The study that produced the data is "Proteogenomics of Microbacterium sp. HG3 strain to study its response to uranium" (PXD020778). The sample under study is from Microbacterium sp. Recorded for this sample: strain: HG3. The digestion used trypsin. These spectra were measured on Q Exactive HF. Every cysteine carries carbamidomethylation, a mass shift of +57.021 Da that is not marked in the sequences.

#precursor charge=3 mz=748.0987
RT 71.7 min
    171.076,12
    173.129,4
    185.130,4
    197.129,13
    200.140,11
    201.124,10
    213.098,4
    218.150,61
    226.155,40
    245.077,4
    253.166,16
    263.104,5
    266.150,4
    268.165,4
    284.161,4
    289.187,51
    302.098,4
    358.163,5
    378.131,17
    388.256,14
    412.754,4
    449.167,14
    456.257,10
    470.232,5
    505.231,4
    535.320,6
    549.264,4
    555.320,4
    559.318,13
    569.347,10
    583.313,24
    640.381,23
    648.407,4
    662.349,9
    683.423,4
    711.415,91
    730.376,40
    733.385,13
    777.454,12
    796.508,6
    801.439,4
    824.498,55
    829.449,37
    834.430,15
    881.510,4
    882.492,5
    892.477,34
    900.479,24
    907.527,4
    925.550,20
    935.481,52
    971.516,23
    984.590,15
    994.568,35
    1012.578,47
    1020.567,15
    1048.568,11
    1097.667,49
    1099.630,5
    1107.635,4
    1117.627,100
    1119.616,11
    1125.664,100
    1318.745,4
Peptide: IRGEIAALTSLPKDELFVAAK
Est. probability: 99%
Calculated monoisotopic mass: 2241.2733 Da | Matched intensity: 75% | Neutral mass: 2241.274 Da | Residues whose order the peaks leave open: I1-E4, A20-K21
Marked peaks: internal-IA 185.130, y2-H2O 200.140, y2-NH3 201.124, y2 218.150, internal-PK 226.155, internal-DE 245.077, b2-NH3 253.166, y5++ 268.165, y3 289.187, internal-DEL 358.163, y4 388.256, b8++ 412.754, b4 456.257, internal-DELF 505.231, y5 535.320, y10++ 559.318, b5 569.347, internal-PKDEL 583.313, b6 640.381, y6 648.407, a7 683.423, b7 711.415, internal-PKDELF 730.376, y7 777.454, a8 796.508, b8 824.498, y8 892.477, b9-H2O 907.527, b9 925.550, a10 984.590, b10-H2O 994.568, b10 1012.578, y9 1020.567, a11 1097.667, y10 1117.627, b11 1125.664
Looks chimeric with: FDDAITTALSETGR (2+), giving b2 263.104, b3 378.131, b4 449.167, y5 549.264, y6 662.349, y7 733.385, y8 834.430, y9 935.481, y10 1048.568